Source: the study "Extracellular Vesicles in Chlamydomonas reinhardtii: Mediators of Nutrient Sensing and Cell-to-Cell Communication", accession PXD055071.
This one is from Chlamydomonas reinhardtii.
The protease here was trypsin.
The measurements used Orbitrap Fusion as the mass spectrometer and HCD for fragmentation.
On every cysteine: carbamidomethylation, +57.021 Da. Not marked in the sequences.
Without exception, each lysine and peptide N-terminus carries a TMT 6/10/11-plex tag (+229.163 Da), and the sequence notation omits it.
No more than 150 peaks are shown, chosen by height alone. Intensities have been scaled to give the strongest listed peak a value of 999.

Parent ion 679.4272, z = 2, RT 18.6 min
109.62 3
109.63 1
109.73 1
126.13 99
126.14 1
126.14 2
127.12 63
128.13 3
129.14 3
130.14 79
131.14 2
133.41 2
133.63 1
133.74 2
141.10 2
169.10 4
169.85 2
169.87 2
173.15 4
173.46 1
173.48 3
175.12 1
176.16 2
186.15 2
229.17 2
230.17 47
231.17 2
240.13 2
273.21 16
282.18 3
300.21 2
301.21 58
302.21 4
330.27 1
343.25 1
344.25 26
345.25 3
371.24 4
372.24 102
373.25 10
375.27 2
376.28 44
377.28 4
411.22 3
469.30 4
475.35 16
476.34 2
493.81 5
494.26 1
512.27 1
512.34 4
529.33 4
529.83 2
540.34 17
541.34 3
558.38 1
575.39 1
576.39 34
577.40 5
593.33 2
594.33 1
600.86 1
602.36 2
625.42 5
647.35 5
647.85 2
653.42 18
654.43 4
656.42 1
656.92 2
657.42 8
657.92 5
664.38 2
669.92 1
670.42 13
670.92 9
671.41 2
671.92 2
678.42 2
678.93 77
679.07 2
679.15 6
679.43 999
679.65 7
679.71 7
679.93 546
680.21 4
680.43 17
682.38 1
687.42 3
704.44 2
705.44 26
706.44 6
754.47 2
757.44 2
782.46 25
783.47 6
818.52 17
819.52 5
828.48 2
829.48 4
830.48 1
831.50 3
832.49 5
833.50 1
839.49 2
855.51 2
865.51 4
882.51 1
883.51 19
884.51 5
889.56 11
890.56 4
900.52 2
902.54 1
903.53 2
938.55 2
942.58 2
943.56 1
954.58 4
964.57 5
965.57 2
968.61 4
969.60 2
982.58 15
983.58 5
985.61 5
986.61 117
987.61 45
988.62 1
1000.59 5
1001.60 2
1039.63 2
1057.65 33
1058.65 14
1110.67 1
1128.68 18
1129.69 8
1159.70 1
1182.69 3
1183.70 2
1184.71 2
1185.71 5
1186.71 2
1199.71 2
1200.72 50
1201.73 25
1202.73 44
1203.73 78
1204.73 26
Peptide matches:
1. AAPALETVK: confident, 99%
PTMs: only the fixed ones | Molecular formula: C56[13C]8H110N12[15N]2O17 | Mass error: +1.2 ppm | Matched intensity: 84% | Cleavages seen: 8 of 8 | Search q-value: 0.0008 | Taxon: Chlamydomonas reinhardtii | Measured neutral mass: 1356.840 Da | Order not fixed by the main ion series: none
Peak annotations:
376.28: y1
475.35: y2
576.39: y3
705.44: y4
818.52: y5
889.56: y6
986.61: y7
493.81: y7++
1057.65: y8
529.33: y8++
301.21: b1
372.24: b2
469.30: b3
540.34: b4
653.42: b5
782.46: b6
883.51: b7
982.58: b8
558.38: y3-H2O
687.42: y4-H2O
968.61: y7-H2O
1039.63: y8-H2O
865.51: b7-H2O
964.57: b8-H2O
273.21: a1
344.25: a2
512.34: a4
625.42: a5
754.47: a6
855.51: a7
954.58: a8
670.42: precursor-H2O++
679.43: precursor++
141.10: int. AP-CO
169.10: int. AP
240.13: int. APA
282.18: int. PAL
411.22: int. PALE
512.27: int. PALET
230.17: cleaved tag
126.13: tag reporter
127.12: tag reporter
128.13: tag reporter
129.14: tag reporter
130.14: tag reporter
131.14: tag reporter
231.17: cleaved tag iso1
302.21: b1 iso1
345.25: a2 iso1
373.25: b2 iso1
377.28: y1 iso1
476.34: y2 iso1
529.83: y8++ iso1
541.34: b4 iso1
577.40: y3 iso1
654.43: b5 iso1
670.92: precursor-H2O++ iso1
679.93: precursor++ iso1
680.43: precursor++ iso2
706.44: y4 iso1
783.47: b6 iso1
819.52: y5 iso1
890.56: y6 iso1
965.57: b8-H2O iso1
969.60: y7-H2O iso1
983.58: b8 iso1
987.61: y7 iso1
988.62: y7 iso2
1058.65: y8 iso1